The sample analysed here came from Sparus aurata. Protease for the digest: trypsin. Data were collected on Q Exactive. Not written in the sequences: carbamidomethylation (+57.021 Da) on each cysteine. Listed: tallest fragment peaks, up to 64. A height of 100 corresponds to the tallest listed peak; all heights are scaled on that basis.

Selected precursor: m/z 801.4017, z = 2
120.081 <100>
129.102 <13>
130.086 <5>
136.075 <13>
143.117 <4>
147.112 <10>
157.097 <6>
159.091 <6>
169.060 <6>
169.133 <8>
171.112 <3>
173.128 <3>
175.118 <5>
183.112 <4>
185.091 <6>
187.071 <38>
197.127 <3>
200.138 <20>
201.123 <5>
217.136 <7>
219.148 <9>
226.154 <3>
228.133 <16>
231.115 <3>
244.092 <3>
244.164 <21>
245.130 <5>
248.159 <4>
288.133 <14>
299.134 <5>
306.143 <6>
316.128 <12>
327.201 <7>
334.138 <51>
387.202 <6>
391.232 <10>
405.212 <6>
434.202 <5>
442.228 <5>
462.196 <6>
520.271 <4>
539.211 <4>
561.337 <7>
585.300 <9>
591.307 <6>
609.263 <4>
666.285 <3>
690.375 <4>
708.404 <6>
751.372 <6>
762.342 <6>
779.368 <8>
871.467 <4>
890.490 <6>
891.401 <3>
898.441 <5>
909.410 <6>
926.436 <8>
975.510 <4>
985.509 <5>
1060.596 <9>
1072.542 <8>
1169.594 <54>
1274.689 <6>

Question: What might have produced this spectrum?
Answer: EGFVPSNYFGLFPK
Probability correct: 99%

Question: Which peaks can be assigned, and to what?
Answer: 120.081: imm(F), 129.102: y1-H2O, 130.086: y1-NH3, 136.075: imm(Y), 143.117: internal GL-CO, 147.112: y1, 157.097: internal PS-CO, 169.060: b2-H2O, 169.133: internal VP-CO, 171.112: internal GL, 185.091: internal PS, 187.071: b2, 197.127: internal VP, 226.154: y2-H2O, 244.164: y2, 299.134: internal PSN, 306.143: a3, 316.128: b3-H2O, 334.138: b3, 391.232: y3, 462.196: internal PSNY, 561.337: y5, 585.300: y10^2+, 609.263: internal PSNYF, 666.285: internal PSNYFG, 708.404: y6, 871.467: y7, 985.509: y8, 1072.542: y9, 1169.594: y10

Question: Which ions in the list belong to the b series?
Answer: b2 and b3.